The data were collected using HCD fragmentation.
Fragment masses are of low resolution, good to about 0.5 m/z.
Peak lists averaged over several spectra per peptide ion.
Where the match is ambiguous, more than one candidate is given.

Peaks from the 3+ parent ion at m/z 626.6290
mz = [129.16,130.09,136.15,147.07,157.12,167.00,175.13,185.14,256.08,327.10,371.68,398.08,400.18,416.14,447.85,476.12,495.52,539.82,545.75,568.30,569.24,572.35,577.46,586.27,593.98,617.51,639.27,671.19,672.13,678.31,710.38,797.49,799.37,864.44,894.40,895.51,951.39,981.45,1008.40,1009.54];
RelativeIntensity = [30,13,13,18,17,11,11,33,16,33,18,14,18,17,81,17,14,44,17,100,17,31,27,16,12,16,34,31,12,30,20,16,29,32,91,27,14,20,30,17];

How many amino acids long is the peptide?
Number of residues: 20.

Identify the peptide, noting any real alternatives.
DKGDPSAAGAGSGETTETVK, very strong

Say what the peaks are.
ion	m/z
y1-H2O	129.16
y1	147.07
b8++	371.68
b4-H2O	398.08
b9++	400.18
b4	416.14
y4 or y9++	476.12
b7	671.19
b7 isotope	672.13
y6	678.31
b9	799.37
y8	864.44
y9	951.39
y10	1008.40
y10 isotope	1009.54